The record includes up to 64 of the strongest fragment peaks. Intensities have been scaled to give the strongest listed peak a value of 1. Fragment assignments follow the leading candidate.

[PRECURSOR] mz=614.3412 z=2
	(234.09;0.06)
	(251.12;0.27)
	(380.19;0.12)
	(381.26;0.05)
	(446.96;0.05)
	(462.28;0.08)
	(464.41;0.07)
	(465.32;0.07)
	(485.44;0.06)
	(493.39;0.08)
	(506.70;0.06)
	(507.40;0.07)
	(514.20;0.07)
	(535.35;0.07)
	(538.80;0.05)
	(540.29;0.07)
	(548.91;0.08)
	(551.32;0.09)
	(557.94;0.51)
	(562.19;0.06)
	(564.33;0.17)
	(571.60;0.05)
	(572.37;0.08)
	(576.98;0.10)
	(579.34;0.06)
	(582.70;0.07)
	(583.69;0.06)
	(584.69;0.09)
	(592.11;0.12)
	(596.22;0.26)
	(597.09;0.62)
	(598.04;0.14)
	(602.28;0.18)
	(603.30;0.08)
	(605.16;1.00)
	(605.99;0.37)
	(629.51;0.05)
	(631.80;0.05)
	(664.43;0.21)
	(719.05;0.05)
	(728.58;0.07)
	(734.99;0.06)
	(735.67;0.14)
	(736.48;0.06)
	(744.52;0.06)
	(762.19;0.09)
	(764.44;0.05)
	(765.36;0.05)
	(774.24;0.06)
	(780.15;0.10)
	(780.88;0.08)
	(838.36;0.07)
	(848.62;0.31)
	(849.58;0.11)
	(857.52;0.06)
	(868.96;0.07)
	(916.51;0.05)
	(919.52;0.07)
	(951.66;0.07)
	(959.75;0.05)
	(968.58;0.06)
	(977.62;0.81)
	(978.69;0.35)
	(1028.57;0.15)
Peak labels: {"464.41": "y4", "664.43": "y6", "735.67": "y7", "848.62": "y8", "977.62": "y9", "557.94": "y10 2+", "251.12": "b2", "380.19": "b3", "493.39": "b4", "564.33": "b5", "764.44": "b7", "968.58": "b9", "548.91": "y10-H2O 2+", "605.16": "prec-H2O 2+", "849.58": "y8 13C", "978.69": "y9 13C"}
Plausible peptides:
  LHELAAEGFIK [confident, 99%]
Mods: none
Calculated mass: 1226.6659 Da
Mass error: +1.6 ppm
Matched intensity: 49%
Bonds covered: 7 of 10
Neutral mass: 1226.668 Da

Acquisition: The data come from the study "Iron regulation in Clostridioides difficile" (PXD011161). Taxon: Clostridioides difficile 050-P50-2011. Sample details: material: cells (cytoplasmic proteome); genotype: wild type; treatment: low iron; dose: 0.2 µM iron; time: exponential growth phase; medium: Clostridium difficile minimal medium (CDMM). Enzymatic digestion was performed using trypsin. Measured on LTQ Orbitrap Elite (CID). Low-resolution MS/MS; allow 0.5 m/z on fragment masses.